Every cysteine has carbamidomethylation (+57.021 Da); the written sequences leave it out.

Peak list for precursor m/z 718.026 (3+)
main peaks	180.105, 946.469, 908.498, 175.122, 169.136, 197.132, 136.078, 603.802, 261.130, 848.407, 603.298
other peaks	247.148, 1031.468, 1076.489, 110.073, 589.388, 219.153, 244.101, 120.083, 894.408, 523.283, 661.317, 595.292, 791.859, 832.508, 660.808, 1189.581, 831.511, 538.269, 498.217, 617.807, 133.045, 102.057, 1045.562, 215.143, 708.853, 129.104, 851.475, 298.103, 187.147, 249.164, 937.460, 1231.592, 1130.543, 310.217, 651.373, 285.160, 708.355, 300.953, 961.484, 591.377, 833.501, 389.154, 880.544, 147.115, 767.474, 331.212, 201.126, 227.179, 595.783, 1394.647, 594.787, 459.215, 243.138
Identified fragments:
* 946.47 = y16(2+)
* 175.12 = y1
* 197.13 = b2-64
* 136.08 = Y immonium
* 261.13 = b2
* 848.41 = y14(2+)
* 1031.47 = y8
* 110.07 = H immonium
* 894.41 = y7
* 791.86 = y13(2+)
* 102.06 = E immonium
* 937.46 = y16-18(2+)
* 1231.59 = y10
* 1130.54 = y9
* 310.22 = PVL internal
* 331.21 = y3
* 1394.65 = y11
Sequence: LM(+15.99)PVLGMYTVHSW(+31.99)EEGVR
ID confidence: high
Mods: oxidation on M2 and dioxidation on W13
Monoisotopic mass: 2151.0129 Da
Intensity explained: 32%
Residues the ladder does not order: L1-M2, P3-V4, G6-M7, S12-E15, G16-V17

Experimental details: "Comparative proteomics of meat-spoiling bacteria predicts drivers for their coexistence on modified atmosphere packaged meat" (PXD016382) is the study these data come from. Sample conditions: material: bacterial cells; medium: meat simulation medium; time: exponential growth phase. The enzyme used for digestion was trypsin. Data were collected with HCD fragmentation on Q Exactive HF-X.